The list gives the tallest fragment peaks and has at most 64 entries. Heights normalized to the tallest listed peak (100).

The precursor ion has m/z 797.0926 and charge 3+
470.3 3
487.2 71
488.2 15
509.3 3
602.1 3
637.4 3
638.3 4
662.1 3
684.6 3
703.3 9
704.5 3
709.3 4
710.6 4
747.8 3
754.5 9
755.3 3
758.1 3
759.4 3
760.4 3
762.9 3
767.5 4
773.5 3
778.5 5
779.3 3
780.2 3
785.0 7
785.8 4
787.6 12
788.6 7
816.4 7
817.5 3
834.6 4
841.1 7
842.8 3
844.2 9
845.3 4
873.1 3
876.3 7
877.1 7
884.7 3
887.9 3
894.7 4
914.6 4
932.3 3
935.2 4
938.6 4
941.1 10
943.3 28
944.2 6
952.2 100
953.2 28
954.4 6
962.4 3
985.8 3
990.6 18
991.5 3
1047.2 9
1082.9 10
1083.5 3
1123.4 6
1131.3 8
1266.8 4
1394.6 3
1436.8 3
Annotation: 487.2 y4; 602.1 y5; 703.3 y6; 816.4 y7; 1123.4 y10; 841.1 y16++; 941.1 y18++; 990.6 y19++; 1047.2 y20++; 1082.9 y21++; 1131.3 y22++; 754.5 y22+++; 509.3 b5; 638.3 b6; 709.3 b7; 1266.8 b13; 1436.8 b15; 787.6 b16++; 844.2 b17++; 894.7 b18++; 952.2 b19++; 488.2 y4 M+1; 704.5 y6 M+1; 817.5 y7 M+1
Rank 1: KPAIVEAGGMQALGLHLTDPSQR (high, 99%)
Mods: none
Elemental formula: C103H173N31O32S
Explained intensity: 62%
Protein match: Catenin beta-1 (CTNNB1, P35222)
Location: 354-376
Neutral mass: 2388.256 Da
Termini: one end was not made by the enzyme

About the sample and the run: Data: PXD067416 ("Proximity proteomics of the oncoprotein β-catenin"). The origin of the sample is Homo sapiens. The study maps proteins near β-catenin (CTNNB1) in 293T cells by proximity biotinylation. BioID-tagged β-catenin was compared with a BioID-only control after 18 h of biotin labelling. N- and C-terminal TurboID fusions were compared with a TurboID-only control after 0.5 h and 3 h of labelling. Sample conditions: strain: HEK293T; material: cells, streptavidin pull-down of biotinylated proteins; genotype: BioID-CTNNB1 fusion, transient; treatment: biotin; dose: 50 µM biotin; time: 18 h biotin labelling; medium: DMEM with 10% fetal bovine serum. The proteins were cleaved with trypsin. The instrument in this experiment was LTQ Orbitrap Velos; ions were fragmented by CID. Fragment m/z values are accurate only to about 0.5.